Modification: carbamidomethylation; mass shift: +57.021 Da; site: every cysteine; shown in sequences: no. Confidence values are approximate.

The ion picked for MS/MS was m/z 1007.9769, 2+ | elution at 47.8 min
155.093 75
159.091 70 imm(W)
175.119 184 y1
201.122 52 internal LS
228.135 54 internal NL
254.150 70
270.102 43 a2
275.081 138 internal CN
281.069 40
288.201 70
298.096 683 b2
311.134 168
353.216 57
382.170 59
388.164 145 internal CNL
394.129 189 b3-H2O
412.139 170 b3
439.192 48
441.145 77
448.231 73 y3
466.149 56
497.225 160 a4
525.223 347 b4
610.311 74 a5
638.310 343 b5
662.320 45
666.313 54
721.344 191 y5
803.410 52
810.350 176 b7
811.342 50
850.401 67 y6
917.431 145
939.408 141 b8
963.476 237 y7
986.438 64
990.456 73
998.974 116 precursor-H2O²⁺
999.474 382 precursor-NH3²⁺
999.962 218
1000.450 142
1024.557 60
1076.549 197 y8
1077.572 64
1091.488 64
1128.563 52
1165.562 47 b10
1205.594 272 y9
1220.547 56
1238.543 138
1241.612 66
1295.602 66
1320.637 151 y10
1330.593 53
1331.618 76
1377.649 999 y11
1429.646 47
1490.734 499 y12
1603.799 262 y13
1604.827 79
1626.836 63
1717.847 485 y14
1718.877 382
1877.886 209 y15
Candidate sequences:
* HCNLLGDELLECLSWR - very high
Precursor mass error: -0.4 ppm
Intensity explained: 72%
Taxon: Homo sapiens
Precursor neutral mass: 2013.939 Da
Order not shown by the fragments: C12-L13, S14-W15

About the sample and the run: Sample origin: Homo sapiens. Precursors were fragmented using HCD.